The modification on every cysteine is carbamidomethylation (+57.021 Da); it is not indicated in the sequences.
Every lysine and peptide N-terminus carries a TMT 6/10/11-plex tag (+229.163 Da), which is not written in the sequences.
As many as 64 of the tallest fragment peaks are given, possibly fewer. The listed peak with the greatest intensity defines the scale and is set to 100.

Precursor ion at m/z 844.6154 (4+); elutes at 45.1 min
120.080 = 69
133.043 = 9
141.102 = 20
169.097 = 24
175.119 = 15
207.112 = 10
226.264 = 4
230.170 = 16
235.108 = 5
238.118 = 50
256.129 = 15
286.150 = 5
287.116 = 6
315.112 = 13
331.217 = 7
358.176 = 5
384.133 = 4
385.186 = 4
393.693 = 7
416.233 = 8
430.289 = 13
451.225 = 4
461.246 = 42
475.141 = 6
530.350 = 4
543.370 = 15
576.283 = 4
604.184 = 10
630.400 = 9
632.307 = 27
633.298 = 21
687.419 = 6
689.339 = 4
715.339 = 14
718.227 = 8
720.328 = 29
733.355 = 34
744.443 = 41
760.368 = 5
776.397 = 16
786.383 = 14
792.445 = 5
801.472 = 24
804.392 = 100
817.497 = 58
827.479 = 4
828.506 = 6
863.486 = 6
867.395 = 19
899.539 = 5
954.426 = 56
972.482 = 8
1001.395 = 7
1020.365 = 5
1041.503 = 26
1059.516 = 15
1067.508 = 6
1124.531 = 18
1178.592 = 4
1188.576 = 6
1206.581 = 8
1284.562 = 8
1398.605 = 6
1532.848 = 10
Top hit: ADTDTAPASFPAPGCCENCGISFSGDGTQR
Conf.: 0.99
Theoretical neutral mass: 3374.4441 Da; Error: -3.4 ppm; Explained intensity: 74%; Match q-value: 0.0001; From protein: Methyl-CpG-binding domain protein 1 (MBD1, Q9UIS9); Position in protein: 118-147; Neutral mass: 3374.432 Da; Order taken from the database: A1-D2, T3-D4, P7-A8, P11-A12, P13-E17, G25-D26, G27-Q29
Annotated peaks:
y1 175.119
y4 461.246
y6 633.298
y7 720.328
y8 867.395
y9 954.426
y10 1067.508
y11 1124.531
y12 1284.562
y13 1398.605
y18++ 1001.395
b2 416.233
b4 632.307
b5 733.355
b6 804.392
b8 972.482
b9 1059.516
b10 1206.581
y2-NH3 286.150
b5-H2O 715.339
b6-H2O 786.383
b9-H2O 1041.503
b10-H2O 1188.576
a6 776.397
a10 1178.592
internal AP-CO 141.102
internal AP 169.097
internal SF-CO 207.112
internal SF 235.108
internal PAS-H2O 238.118
internal PAS 256.129
internal PGC 315.112
internal PGCC 475.141
internal PGCCE 604.184
internal PGCCEN 718.227
immonium F 120.080
immonium C(cam) 133.043
tag ion 230.170

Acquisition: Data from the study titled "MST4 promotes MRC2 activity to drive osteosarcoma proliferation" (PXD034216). Taxonomy: Homo sapiens. The protease used was trypsin. Data were collected with HCD fragmentation on Orbitrap Fusion.